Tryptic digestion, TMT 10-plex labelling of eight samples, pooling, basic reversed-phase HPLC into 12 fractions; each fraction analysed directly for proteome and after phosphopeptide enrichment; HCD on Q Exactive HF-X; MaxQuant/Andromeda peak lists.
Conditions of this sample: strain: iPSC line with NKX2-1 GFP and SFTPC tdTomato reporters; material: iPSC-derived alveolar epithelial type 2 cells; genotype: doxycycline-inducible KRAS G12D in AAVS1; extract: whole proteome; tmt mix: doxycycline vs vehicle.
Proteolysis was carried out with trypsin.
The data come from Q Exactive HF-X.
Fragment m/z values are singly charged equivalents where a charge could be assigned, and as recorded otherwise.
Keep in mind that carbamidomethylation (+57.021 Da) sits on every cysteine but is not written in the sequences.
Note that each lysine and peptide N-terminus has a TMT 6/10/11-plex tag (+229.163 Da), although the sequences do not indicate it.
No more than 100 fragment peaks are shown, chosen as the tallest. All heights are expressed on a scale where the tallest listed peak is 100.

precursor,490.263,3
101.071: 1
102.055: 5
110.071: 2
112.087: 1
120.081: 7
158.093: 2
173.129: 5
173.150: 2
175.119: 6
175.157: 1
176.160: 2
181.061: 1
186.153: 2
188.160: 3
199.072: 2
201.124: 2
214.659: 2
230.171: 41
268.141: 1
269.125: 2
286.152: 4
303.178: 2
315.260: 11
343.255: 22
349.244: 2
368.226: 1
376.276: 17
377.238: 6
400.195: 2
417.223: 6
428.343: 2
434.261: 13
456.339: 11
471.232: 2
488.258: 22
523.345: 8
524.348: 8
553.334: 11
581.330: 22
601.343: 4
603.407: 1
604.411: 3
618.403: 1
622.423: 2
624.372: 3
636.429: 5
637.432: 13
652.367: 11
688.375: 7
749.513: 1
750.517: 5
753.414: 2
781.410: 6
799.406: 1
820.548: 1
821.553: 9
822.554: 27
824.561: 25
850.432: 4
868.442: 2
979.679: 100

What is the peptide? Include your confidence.
FGFAESIANQR
Match confidence: 99%

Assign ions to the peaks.
cleaved tag (230.171); b3 (581.330); y4 (488.258); b2 (434.261); b4 (652.367); a3 (553.334); immonium F (120.081); y6 (688.375); b5 (781.410); y3 (417.223); y1 (175.119); b1 (377.238); immonium E (102.055); y5 (601.343); b6-18 (850.432); y2-17 (286.152); a4 (624.372); b6 (868.442); y3-17 (400.195); a5 (753.414); a1 (349.244); y2 (303.178); y4-17 (471.232); y1-17 (158.093); y7-18 (799.406); immonium Q (101.071); immonium R-17 (112.087)

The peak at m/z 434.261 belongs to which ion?
The signal at m/z 434.261 is annotated b2: the first 2 residues (FG), charge 1+.

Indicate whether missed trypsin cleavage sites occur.
None.

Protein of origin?
Exosome complex component RRP45 (EXOSC9, Q06265), residues 282 to 292.

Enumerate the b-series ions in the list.
b1, b2, b3, b4, b5 and b6.